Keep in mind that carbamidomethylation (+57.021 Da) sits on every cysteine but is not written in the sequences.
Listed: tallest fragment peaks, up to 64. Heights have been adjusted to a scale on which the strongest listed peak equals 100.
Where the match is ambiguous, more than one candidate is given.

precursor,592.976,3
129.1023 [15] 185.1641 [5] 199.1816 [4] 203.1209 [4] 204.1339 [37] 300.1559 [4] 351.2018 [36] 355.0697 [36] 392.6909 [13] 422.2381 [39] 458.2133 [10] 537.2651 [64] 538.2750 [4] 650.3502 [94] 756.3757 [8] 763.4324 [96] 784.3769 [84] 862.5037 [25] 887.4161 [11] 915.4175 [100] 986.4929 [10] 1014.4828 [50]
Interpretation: MDNRPVAMVILDAFGK, 0.99
Modifications: none
Monoisotopic mass: 1775.9062 Da
Intensity explained: 93%
Backbone bonds with an ion: 8 of 15
Matched peaks:
129.1023 [15][y1-H2O] 185.1641 [5][n/a] 199.1816 [4][n/a] 203.1209 [4][n/a] 204.1339 [37][y2] 300.1559 [4][LDA internal] 351.2018 [36][y3] 355.0697 [36][n/a] 392.6909 [13][b7²⁺] 422.2381 [39][y4] 458.2133 [10][b8²⁺] 537.2651 [64][y5] 538.2750 [4][n/a] 650.3502 [94][y6] 756.3757 [8][a7] 763.4324 [96][y7] 784.3769 [84][b7] 862.5037 [25][y8] 887.4161 [11][a8] 915.4175 [100][b8] 986.4929 [10][a9] 1014.4828 [50][b9]

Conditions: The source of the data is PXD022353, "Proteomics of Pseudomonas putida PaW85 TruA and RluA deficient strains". The specimen is from Pseudomonas putida KT2440. Protease: trypsin. These spectra were measured on LTQ Orbitrap XL.